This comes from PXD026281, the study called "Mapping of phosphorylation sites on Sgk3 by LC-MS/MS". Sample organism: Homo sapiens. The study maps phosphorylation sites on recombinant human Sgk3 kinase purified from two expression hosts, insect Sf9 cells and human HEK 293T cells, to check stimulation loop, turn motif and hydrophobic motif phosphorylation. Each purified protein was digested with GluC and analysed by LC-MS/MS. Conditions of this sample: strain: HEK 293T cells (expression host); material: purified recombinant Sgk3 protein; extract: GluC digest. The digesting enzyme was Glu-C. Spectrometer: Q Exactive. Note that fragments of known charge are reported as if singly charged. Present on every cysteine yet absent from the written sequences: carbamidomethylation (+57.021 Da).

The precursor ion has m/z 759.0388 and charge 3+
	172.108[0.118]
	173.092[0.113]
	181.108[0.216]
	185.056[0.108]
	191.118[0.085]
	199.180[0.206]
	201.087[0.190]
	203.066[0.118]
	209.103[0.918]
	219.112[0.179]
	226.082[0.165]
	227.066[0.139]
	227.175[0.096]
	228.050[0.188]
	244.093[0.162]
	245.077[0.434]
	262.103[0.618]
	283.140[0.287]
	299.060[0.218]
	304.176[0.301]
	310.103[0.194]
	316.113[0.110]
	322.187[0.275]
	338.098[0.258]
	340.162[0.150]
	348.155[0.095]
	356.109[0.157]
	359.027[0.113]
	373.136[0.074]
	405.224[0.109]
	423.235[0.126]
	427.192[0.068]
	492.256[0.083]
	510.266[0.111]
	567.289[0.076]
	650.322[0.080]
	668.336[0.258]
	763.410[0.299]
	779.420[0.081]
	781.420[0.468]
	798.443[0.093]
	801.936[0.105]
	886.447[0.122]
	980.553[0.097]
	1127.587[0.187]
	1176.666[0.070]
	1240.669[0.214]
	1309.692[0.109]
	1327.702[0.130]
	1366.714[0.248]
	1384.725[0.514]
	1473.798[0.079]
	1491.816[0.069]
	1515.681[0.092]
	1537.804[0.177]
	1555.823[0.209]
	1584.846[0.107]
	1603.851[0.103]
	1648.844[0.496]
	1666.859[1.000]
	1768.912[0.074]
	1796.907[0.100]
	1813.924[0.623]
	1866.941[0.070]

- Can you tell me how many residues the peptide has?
  22 amino acid residues.

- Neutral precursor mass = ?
  2274.095 Da, the result of (m/z minus 1.00728) times 3.

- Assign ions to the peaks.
  y2 = 262.103 | b2 = 209.103 | b3 = 322.187 | b4 = 423.235 | b5 = 510.266 | b6 = 567.289 | b7 = 668.336 | b8 = 781.420 | b10 = 980.553 | b11 = 1127.587 | b12 = 1240.669 | b13 = 1327.702 | b14 = 1384.725 | b17 = 1666.859 | b18 = 1813.924 | y2-H2O = 244.093 | y2-NH3 = 245.077 | y3-H2O = 373.136 | b3-H2O = 304.176 | b4-H2O = 405.224 | b5-H2O = 492.256 | b7-H2O = 650.322 | b8-H2O = 763.410 | b12-CH4SO = 1176.666 | b13-H2O = 1309.692 | b14-H2O = 1366.714 | b17-H2O = 1648.844 | b18-NH3 = 1796.907 | b19-H2O = 1866.941 | a2 = 181.108 | internal AE-CO = 173.092 | internal FA-CO = 191.118 | internal AE = 201.087 | internal FA = 219.112 | internal PGQ = 283.140 | internal GPGQ = 340.162 | internal FAE = 348.155

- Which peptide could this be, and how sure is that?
  HALTSGTIKAM[Oxidation]LSGPGQFAENE
Confidence in the match: high, 99%
Runners-up: -

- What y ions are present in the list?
  y2.